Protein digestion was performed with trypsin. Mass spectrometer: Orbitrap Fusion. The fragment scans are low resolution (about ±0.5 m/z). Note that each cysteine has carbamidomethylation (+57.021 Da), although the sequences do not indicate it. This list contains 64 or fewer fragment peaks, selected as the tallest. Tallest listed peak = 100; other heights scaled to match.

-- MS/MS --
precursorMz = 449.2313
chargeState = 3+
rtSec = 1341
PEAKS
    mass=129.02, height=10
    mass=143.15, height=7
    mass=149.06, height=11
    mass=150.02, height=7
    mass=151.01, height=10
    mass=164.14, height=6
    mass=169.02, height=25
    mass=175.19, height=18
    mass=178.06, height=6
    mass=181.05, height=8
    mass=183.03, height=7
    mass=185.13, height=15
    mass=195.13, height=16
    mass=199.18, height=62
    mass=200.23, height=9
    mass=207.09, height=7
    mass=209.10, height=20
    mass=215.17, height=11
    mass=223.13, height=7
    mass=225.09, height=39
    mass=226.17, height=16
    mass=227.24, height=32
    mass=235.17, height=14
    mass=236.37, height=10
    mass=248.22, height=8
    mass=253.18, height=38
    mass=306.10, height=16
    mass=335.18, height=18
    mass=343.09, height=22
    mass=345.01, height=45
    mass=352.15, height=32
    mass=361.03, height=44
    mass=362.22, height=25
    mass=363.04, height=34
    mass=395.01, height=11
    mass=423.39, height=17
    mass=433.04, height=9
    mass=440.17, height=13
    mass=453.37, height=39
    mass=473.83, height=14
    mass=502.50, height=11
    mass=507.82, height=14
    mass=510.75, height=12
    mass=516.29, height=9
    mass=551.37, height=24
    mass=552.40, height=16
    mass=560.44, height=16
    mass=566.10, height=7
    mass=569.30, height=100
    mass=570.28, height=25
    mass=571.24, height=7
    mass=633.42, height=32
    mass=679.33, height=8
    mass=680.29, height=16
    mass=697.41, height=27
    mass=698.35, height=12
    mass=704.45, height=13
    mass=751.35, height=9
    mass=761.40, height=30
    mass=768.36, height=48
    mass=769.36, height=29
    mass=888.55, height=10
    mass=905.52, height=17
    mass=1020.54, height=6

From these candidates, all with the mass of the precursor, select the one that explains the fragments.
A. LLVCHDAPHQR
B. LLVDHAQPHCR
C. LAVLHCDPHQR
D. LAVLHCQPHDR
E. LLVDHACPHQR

Answer B: LLVDHAQPHCR. How many b and y ions does each candidate match? 8 for A, 12 for B, 4 for C, 2 for D and 10 for E.

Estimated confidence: 0.99
Ions assigned: y1 = 175.19, y2 = 335.18, y4 = 569.30, y5 = 697.41, y6 = 768.36, y7 = 905.52, y7 2+ = 453.37, y8 = 1020.54, y8 2+ = 510.75, y9 2+ = 560.44, b2 = 227.24, y6-NH3 = 751.35, b4-H2O = 423.39, a2 = 199.18, y9-H2O 2+ or y4-H2O = 551.37, y4 isotope = 570.28, y5 isotope = 698.35, y6 isotope = 769.36